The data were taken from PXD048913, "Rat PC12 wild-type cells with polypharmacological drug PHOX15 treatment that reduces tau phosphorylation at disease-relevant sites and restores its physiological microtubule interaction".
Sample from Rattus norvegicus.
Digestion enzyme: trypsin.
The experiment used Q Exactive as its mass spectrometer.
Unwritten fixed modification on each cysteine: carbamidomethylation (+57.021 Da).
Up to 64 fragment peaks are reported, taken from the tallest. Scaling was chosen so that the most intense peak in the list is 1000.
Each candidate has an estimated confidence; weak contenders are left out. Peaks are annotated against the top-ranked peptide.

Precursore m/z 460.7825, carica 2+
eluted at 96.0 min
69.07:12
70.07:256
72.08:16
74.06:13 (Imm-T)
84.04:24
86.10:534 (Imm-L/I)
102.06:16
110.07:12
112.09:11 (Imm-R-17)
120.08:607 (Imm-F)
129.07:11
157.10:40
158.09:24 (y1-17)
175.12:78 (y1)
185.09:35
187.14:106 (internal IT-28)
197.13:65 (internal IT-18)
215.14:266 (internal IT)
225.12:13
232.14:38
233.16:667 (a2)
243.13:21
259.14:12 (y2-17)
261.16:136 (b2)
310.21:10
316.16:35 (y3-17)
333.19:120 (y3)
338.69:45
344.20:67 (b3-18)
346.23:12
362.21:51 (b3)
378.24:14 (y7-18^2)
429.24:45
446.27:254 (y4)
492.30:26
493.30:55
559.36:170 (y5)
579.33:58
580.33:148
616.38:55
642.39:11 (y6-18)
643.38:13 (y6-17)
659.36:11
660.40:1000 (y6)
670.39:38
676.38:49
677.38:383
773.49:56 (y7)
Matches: {"FITILGTR": "almost certain"}
PTMs: none | Error: +1.5 ppm | Explained intensity: 75% | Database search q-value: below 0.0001 | Neutral mass: 919.550 Da | Residues whose order the peaks leave open: G6-T7